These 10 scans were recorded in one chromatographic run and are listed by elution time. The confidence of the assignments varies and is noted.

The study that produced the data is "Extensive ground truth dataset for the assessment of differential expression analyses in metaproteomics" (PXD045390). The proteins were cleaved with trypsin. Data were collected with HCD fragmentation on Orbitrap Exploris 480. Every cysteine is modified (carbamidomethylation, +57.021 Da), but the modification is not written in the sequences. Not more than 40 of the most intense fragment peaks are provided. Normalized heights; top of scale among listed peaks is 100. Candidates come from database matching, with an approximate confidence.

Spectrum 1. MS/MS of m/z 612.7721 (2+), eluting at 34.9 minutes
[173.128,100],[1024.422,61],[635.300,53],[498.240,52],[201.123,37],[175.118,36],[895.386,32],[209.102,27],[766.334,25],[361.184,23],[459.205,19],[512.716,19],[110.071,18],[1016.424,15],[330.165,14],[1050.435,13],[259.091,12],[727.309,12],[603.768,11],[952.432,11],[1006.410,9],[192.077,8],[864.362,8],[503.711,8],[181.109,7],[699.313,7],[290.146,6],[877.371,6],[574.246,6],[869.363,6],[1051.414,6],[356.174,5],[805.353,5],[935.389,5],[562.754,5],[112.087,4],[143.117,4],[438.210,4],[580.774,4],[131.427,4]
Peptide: DLTEESPYDR (confidence 90%)
Bond coverage: 4 of 9
Residues whose order the peaks leave open: D1-T3, E5-Y8
What each peak is: 175.12 (y1 +R) | 290.15 (y2 +D) | 766.33 (y6) | 895.39 (y7 +E) | 330.17 (b3 +DLT) | 459.21 (b4 +E) | 935.39 (b8) | 1050.44 (b9 +D) | 877.37 (y7-H2O) | 201.12 (a2) | 603.77 (precursor-H2O++) | 112.09 (imm. R-NH3)

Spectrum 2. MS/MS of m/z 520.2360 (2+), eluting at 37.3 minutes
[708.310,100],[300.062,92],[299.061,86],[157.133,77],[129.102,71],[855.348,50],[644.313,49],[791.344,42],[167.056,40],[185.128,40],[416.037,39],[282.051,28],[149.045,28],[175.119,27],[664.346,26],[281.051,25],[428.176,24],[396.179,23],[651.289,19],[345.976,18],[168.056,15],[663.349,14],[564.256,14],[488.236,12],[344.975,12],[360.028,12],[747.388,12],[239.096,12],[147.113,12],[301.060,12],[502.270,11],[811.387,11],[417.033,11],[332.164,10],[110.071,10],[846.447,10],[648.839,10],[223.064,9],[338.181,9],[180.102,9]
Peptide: ALM[Oxidation]GSNM[Oxidation]QR (confidence 99%)
Bond coverage: 5 of 8
Residues whose order the peaks leave open: A1-L2, N6-Q8
What each peak is: 175.12 (y1 +R) | 564.26 (y4 +NM[Oxidation]Q) | 651.29 (y5 +S) | 708.31 (y6 +G) | 855.35 (y7 +M[Oxidation]) | 428.18 (y7++) | 185.13 (b2 +AL) | 332.16 (b3 +M[Oxidation]) | 644.31 (y6-CH4SO) | 791.34 (y7-CH4SO) | 396.18 (y7-CH4SO++) | 157.13 (a2) | 488.24 (precursor-CH4SO++)

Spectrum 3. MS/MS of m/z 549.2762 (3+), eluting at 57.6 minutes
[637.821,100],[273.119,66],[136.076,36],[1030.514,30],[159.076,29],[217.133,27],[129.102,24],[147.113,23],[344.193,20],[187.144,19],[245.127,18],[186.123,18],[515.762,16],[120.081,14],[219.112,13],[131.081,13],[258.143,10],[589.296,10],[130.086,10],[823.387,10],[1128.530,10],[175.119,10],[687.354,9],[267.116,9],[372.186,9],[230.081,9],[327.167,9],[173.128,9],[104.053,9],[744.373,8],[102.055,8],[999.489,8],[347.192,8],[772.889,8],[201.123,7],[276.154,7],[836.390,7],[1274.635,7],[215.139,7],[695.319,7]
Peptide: TGNVPFPDRDTVAEK (confidence 99%)
Bond coverage: 9 of 14
Residues whose order the peaks leave open: P7-V12
What each peak is: 147.11 (y1 +K) | 276.15 (y2 +E) | 347.19 (y3 +A) | 1030.51 (y9) | 515.76 (y9++) | 589.30 (y10++ +F) | 1274.64 (y11 +P) | 637.82 (y11++) | 687.35 (y12++ +V) | 744.37 (y13++ +N) | 772.89 (y14++ +G) | 159.08 (b2 +TG) | 273.12 (b3 +N) | 372.19 (b4 +V) | 129.10 (y1-H2O) | 130.09 (y1-NH3) | 258.14 (y2-H2O) | 131.08 (a2) | 245.13 (a3) | 344.19 (a4) | 173.13 (internal TV-CO) | 201.12 (internal TV) | 102.06 (imm. E) | 120.08 (imm. F)

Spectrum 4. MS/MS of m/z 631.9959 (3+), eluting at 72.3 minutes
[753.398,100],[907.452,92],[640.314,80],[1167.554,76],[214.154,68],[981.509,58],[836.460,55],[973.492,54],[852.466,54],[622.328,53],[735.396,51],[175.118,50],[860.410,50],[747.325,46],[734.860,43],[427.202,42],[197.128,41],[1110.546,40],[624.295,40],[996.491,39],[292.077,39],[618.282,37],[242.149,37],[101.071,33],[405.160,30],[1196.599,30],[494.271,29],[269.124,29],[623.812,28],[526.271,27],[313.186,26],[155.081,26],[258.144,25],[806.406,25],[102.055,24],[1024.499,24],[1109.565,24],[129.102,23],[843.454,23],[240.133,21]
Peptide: QLALSNASQEVINVHDR (confidence 99%)
Bond coverage: 12 of 16
Residues whose order the peaks leave open: Q1-L2, S5-A7, H15-D16
What each peak is: 175.12 (y1 +R) | 427.20 (y3 +HD) | 526.27 (y4 +V) | 640.31 (y5 +N) | 753.40 (y6 +I) | 852.47 (y7 +V) | 981.51 (y8 +E) | 1109.57 (y9 +Q) | 1196.60 (y10 +S) | 734.86 (y13++ +SNA) | 242.15 (b2 +QL) | 313.19 (b3 +A) | 1024.50 (b10-H2O) | 101.07 (a1) | 214.15 (a2) | 102.06 (imm. E)
Another precursor seems to contribute: MCLLEGAEDAR/2 at m/z 632.79, with 292.08 (b2) | 405.16 (b3) | 618.28 (y6) | 747.33 (y7) | 860.41 (y8) | 973.49 (y9)

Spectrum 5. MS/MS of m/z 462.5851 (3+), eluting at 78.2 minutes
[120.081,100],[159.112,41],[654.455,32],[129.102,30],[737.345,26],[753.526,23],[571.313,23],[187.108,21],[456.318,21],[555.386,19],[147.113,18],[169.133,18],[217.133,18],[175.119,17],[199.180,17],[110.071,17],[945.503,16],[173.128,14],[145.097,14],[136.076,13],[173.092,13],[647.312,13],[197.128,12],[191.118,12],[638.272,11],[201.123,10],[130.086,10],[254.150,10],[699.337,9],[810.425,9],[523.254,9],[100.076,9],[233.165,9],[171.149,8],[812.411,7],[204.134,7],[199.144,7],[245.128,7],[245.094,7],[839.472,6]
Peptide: FPPVADELKVDR (confidence 90%)
Bond coverage: 3 of 11
Residues whose order the peaks leave open: F1-P2, P3-V4, A5-D11
What each peak is: 175.12 (y1 +R) | 945.50 (y8) | 571.31 (y10++ +PV) | 245.13 (b2 +FP) | 217.13 (a2) | 120.08 (imm. F)
Another precursor seems to contribute: ATVVVPVLK/2 at m/z 463.31, with 147.11 (y1) | 173.09 (b2) | 456.32 (y4) | 555.39 (y5) | 654.46 (y6) | 753.53 (y7)

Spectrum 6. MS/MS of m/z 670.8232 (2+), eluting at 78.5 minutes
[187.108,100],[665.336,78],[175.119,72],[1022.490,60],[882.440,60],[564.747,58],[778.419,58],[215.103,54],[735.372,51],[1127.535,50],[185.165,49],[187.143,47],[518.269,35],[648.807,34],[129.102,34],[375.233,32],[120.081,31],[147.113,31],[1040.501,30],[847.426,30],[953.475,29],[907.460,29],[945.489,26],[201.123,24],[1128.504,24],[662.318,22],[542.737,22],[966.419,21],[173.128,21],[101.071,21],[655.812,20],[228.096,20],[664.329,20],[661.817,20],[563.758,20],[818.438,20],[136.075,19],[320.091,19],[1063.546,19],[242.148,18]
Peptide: FTM[Oxidation]GGAVAALACR (confidence 60%) / none of these (confidence 40%)
What each peak is: 175.12 (y1 +R) | 945.49 (y10) | 661.82 (precursor-H2O++) | 662.32 (precursor-NH3++) | 120.08 (imm. F)
Another precursor seems to contribute: DVSSAFAM[Oxidation]EQIK/2 at m/z 671.32, with 147.11 (y1) | 215.10 (b2) | 664.33 (y5) | 735.37 (y6) | 882.44 (y7) | 953.48 (y8) | 1040.50 (y9) | 1127.54 (y10)

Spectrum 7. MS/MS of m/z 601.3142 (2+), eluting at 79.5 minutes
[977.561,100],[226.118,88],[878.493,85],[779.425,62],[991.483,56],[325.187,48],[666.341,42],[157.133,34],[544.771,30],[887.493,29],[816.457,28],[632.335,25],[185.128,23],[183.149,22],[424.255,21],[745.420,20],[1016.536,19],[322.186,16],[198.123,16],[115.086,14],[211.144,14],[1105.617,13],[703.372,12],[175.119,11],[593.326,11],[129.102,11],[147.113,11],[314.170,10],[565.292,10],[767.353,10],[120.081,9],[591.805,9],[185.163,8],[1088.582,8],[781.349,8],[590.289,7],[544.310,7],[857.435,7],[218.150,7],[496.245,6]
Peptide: LPPLTENDFR (confidence 99%)
Bond coverage: 5 of 9
Residues whose order the peaks leave open: P3-L4, T5-D8
What each peak is: 175.12 (y1 +R) | 322.19 (y2 +F) | 781.35 (y6) | 991.48 (y8 +PL) | 496.25 (y8++) | 544.77 (y9++ +P) | 211.14 (b2 +LP) | 183.15 (a2) | 120.08 (imm. F)
Another precursor seems to contribute: ALEAALSQIER/2 at m/z 600.83, with 185.13 (b2) | 314.17 (b3) | 632.34 (y5) | 745.42 (y6) | 816.46 (y7) | 887.49 (y8) | 1016.54 (y9)

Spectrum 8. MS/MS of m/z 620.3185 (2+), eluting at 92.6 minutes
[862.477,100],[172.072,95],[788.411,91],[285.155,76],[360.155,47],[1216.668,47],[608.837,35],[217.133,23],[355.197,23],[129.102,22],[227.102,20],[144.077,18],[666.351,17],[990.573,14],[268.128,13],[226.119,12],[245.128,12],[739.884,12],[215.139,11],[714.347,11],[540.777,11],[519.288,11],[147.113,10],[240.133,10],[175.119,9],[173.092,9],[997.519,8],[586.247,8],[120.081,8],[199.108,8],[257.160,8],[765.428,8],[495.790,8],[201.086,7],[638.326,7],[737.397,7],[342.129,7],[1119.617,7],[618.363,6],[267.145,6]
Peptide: EIDM[Oxidation]LFQVTK (confidence 60%) / none of these (confidence 40%)
What each peak is: 147.11 (y1 +K) | 997.52 (y8) | 129.10 (y1-H2O) | 215.14 (a2) | 120.08 (imm. F)
Another precursor seems to contribute: NGIPFDPEKPFVTSGVR/3 at m/z 620.66, with 172.07 (b2) | 175.12 (y1) | 285.16 (b3) | 519.29 (y5) | 765.43 (y7) | 862.48 (y8) | 990.57 (y9) | 1119.62 (y10) | 1216.67 (y11)

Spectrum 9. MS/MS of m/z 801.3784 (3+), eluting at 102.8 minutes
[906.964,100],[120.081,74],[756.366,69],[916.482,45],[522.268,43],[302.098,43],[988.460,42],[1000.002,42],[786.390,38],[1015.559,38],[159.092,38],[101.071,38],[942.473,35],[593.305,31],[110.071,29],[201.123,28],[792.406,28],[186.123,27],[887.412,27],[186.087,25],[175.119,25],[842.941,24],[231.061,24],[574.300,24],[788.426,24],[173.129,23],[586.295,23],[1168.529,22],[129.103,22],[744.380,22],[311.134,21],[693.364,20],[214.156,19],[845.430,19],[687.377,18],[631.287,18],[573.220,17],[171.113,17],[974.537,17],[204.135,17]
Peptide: TM[Oxidation]ALHPTAAEEFVTMYAPSYR (confidence 90%)
Bond coverage: 7 of 20
Protein: Glutathione reductase (gor, Q1MFU0)
Residues: 434-454
Residues whose order the peaks leave open: T1-E11, F12-V13, P18-Y20
What each peak is: 175.12 (y1 +R) | 522.27 (y4 +PSY) | 593.31 (y5 +A) | 756.37 (y6 +Y) | 887.41 (y7 +M) | 988.46 (y8 +T) | 1168.53 (b11) | 110.07 (imm. H) | 120.08 (imm. F)
Another precursor seems to contribute: EVDELVQTIAAGAER/2 at m/z 800.91, with 687.38 (y7) | 788.43 (y8) | 916.48 (y9) | 1015.56 (y10)

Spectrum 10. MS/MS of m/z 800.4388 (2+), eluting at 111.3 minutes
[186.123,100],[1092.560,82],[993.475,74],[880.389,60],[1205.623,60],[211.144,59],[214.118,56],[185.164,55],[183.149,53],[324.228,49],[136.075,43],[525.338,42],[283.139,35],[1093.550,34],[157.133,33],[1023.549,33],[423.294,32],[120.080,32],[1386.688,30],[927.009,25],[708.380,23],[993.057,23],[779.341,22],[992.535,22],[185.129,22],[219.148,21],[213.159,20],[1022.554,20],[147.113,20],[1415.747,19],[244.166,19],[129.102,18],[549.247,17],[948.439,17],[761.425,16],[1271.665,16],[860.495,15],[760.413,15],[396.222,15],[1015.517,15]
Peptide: AIPILVLTTESDAEK (confidence 90%)
Bond coverage: 7 of 14
Residues whose order the peaks leave open: A1-I2, P3-I4, L5-V6, T9-E10, S11-E14
What each peak is: 147.11 (y1 +K) | 549.25 (y5) | 779.34 (y7 +TE) | 880.39 (y8 +T) | 993.48 (y9 +L) | 1205.62 (y11 +LV) | 1415.75 (y13 +PI) | 708.38 (y13++) | 185.13 (b2 +AI) | 129.10 (y1-H2O) | 157.13 (a2) | 324.23 (internal IPI) | 423.29 (internal PILV)